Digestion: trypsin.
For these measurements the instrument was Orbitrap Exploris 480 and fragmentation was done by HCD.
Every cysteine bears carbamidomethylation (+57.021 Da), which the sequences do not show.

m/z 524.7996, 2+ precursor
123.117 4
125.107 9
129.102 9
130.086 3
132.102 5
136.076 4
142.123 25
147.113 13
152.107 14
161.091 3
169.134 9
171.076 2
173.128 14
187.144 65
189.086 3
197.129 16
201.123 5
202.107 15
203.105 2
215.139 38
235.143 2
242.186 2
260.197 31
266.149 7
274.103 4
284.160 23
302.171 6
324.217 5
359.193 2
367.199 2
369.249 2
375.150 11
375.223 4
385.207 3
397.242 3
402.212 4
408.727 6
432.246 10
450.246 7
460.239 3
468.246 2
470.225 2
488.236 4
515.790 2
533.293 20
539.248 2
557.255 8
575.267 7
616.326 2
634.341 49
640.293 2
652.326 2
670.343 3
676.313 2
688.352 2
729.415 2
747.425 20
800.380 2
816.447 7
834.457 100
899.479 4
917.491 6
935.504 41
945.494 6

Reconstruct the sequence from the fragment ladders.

A precursor at m/z 524.7996 with charge 2+ means a neutral mass of 1047.585 Da.

Series: y; read from: C-terminus; start: water plus a proton (19.018):
y1 147.113: +128.095 = K
y2 260.197: +113.084 = L/I
y3 375.223: +115.026 = D
y4 432.246: +57.023 = G
y5 533.293: +101.047 = T
y6 634.341: +101.048 = T
y7 747.425: +113.084 = L/I
y8 834.457: +87.032 = S
y9 935.504: +101.047 = T
From the last y ion up to MH+: 113.09 = L/I

Series: b; read from: N-terminus; start: a proton (1.007):
b2 215.139: +214.132 = maybe L/I + T; order not shown
b3 302.171: +87.032 = S

The matched sequence, LTSLTTGDIK, has a theoretical mass of 1047.581 Da. The mass differences alone cannot distinguish L from I.

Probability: 99%
Labelled peaks:
834.46 y8
187.14 a2
634.34 y6
935.50 y9
215.14 b2
260.20 y2
284.16 b3-H2O
533.29 y5
747.43 y7
197.13 b2-H2O
173.13 int. SL-CO
147.11 y1
375.15 int. TTGD
432.25 y4
129.10 y1-H2O
816.45 y8-H2O
302.17 b3
408.73 y8-H2O^2
917.49 y9-H2O
201.12 int. SL
375.22 y3
274.10 int. TGD
189.09 int. TS
130.09 y1-NH3
161.09 int. TS-CO
397.24 b4-H2O
616.33 y6-H2O
203.11 int. TT
171.08 int. TS-H2O
242.19 y2-H2O
515.79 parent-H2O^2
729.42 y7-H2O